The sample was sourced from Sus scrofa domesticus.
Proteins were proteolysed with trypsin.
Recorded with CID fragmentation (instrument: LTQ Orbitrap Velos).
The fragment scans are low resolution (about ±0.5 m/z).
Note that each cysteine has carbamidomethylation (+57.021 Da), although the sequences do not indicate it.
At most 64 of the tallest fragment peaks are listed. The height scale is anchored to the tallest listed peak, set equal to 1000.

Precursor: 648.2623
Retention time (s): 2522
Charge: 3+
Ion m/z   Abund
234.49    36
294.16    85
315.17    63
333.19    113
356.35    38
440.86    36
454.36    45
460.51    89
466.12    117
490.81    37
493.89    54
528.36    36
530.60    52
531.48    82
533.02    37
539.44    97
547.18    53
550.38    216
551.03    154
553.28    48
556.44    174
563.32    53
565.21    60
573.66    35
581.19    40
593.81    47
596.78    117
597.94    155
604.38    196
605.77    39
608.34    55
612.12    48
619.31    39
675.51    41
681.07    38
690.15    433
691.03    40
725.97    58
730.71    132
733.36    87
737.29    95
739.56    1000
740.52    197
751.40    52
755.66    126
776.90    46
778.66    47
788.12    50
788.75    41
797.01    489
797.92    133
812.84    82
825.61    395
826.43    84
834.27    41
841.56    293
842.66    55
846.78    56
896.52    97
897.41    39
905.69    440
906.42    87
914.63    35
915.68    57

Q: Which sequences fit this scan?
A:
  HHCQGKDLTDWVDGCD | 99%

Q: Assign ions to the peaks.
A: 294.16 = y2, 466.12 = y4, 565.21 = y5, 751.40 = y6, 563.32 = b4, 539.44 = b9²⁺, 596.78 = b10²⁺, 690.15 = b11²⁺, 460.51 = b11³⁺, 739.56 = b12²⁺, 797.01 = b13²⁺, 825.61 = b14²⁺, 905.69 = b15²⁺, 547.18 = y5-H2O, 733.36 = y6-H2O, 896.52 = b15-H2O²⁺

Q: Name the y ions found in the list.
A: y2, y4, y5 and y6.